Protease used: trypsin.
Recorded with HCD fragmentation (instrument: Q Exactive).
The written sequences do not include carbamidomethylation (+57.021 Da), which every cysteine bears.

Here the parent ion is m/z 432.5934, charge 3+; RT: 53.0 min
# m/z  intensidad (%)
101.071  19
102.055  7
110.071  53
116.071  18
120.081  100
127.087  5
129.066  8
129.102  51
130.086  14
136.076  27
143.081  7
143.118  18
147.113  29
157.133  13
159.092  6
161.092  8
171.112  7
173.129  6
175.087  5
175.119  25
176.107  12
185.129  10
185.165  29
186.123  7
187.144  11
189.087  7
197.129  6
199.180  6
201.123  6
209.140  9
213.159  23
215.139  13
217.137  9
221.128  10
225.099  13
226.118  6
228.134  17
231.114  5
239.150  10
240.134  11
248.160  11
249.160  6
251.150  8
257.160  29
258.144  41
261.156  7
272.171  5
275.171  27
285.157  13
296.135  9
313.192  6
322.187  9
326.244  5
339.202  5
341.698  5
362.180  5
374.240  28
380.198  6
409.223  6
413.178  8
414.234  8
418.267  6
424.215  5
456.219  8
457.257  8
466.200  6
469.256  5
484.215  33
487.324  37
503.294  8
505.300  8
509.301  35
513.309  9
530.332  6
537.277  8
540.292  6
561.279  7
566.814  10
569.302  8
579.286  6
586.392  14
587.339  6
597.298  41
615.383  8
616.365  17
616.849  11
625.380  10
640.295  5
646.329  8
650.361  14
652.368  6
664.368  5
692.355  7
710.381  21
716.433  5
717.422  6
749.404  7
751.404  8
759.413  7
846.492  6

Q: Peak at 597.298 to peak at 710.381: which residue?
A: The spacing of 113.083 matches leucine or isoleucine (L/I), whose residue mass is 113.084.

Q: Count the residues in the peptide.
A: 12 residues long.

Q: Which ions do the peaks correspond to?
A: 147.113 is y1+, 275.171 is y2+, 374.240 is y3+, 487.324 is y4+, 586.392 is y5+, 189.087 is b2+, 413.178 is b4+, 484.215 is b5+, 597.298 is b6+, 710.381 is b7+, 129.102 is y1-H2O+, 130.086 is y1-NH3+, 257.160 is y2-H2O+, 258.144 is y2-NH3+, 466.200 is b5-H2O+, 579.286 is b6-H2O+, 161.092 is a2+, 456.219 is a5+, 569.302 is a6+, 296.135 is internal-SHA, 322.187 is internal-HAL, 326.244 is internal-LLV, 101.071 is imm Q, 110.071 is imm H

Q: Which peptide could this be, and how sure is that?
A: STSHALLVLVQK
Confidence: high, 99%
Runners-up: -

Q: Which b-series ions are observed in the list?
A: b2, b4, b5, b6 and b7.

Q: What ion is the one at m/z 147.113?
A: At m/z 147.113 the ion is y1+, which denotes the last residue (K), charge 1+.